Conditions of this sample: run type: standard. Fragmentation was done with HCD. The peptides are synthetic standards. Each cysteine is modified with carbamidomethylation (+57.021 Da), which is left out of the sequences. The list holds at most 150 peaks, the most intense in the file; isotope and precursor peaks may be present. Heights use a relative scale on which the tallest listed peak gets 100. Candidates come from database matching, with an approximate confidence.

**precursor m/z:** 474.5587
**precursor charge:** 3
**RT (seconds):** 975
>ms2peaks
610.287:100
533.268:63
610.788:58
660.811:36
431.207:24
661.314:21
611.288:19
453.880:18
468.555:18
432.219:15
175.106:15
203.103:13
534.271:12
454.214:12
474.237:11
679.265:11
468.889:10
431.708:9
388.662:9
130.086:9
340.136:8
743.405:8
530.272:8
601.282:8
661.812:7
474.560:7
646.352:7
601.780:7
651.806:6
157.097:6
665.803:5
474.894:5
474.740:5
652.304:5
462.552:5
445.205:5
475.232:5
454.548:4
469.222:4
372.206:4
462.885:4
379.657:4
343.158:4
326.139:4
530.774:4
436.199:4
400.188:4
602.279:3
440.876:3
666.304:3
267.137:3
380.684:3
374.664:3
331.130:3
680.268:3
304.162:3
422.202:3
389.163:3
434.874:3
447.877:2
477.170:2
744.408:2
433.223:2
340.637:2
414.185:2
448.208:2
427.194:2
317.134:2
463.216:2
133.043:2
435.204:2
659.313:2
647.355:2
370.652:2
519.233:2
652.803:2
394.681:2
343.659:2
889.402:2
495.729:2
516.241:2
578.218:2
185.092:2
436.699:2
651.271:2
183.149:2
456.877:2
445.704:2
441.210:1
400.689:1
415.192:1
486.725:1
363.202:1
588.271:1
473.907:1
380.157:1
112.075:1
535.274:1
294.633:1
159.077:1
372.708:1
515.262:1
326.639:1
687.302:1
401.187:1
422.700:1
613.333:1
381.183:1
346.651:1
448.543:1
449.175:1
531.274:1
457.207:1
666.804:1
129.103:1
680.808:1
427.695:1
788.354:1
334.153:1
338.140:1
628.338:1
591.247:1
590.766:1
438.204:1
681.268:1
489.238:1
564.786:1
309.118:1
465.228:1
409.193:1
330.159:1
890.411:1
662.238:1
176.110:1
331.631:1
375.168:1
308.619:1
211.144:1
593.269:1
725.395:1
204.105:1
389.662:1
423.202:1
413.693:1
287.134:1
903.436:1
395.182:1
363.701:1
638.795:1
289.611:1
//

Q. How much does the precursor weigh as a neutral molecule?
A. 1420.654 Da. Working: subtract the proton mass 1.00728 from the m/z, then multiply by 3.

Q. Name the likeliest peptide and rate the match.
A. TTCRCPLTQER (0.99)

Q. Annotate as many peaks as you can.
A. 304.162 -> y2 | 432.219 -> y3 | 533.268 -> y4 | 267.137 -> y4(2+) | 646.352 -> y5 | 743.405 -> y6 | 372.206 -> y6(2+) | 903.436 -> y7 | 530.272 -> y8(2+) | 610.287 -> y9(2+) | 660.811 -> y10(2+) | 440.876 -> y10(3+) | 203.103 -> b2 | 519.233 -> b4 | 679.265 -> b5 | 340.136 -> b5(2+) | 388.662 -> b6(2+) | 889.402 -> b7 | 445.205 -> b7(2+) | 495.729 -> b8(2+) | 287.134 -> y2-NH3 | 515.262 -> y4-H2O | 516.241 -> y4-NH3 | 628.338 -> y5-H2O | 725.395 -> y6-H2O | 363.202 -> y6-H2O(2+) | 601.282 -> y9-H2O(2+) | 651.806 -> y10-H2O(2+) | 185.092 -> b2-H2O | 662.238 -> b5-NH3 | 331.130 -> b5-H2O(2+) | 379.657 -> b6-H2O(2+) | 436.199 -> b7-H2O(2+) | 486.725 -> b8-H2O(2+) | 175.106 -> a2 | 651.271 -> a5 | 468.555 -> p-H2O(3+) | 474.560 -> p(3+) | 183.149 -> internal-PL-CO | 211.144 -> internal-PL | 477.170 -> internal-CRC | 578.218 -> internal-TCRC | 133.043 -> imm. C(cam) | 176.110 -> a2 isotope | 204.105 -> b2 isotope | 331.631 -> b5-H2O(2+) isotope | 340.637 -> b5(2+) isotope | 363.701 -> y6-H2O(2+) isotope | 372.708 -> y6(2+) isotope | 380.157 -> b6-H2O(2+) isotope | 389.163 -> b6(2+) isotope | 389.662 -> b6(2+) 2nd isotope | 433.223 -> y3 isotope | 436.699 -> b7-H2O(2+) isotope | 441.210 -> y10(3+) isotope | 445.704 -> b7(2+) isotope | 468.889 -> p-H2O(3+) isotope | 469.222 -> p-H2O(3+) 2nd isotope | 474.894 -> p(3+) isotope | 475.232 -> p(3+) 2nd isotope | 530.774 -> y8(2+) isotope | 531.274 -> y8(2+) 2nd isotope | 534.271 -> y4 isotope | 535.274 -> y4 2nd isotope | 601.780 -> y9-H2O(2+) isotope | 602.279 -> y9-H2O(2+) 2nd isotope | 610.788 -> y9(2+) isotope | 611.288 -> y9(2+) 2nd isotope | 647.355 -> y5 isotope | 652.304 -> y10-H2O(2+) isotope | 652.803 -> y10-H2O(2+) 2nd isotope | 661.314 -> y10(2+) isotope | 661.812 -> y10(2+) 2nd isotope | 680.268 -> b5 isotope | 681.268 -> b5 2nd isotope | 744.408 -> y6 isotope | 890.411 -> b7 isotope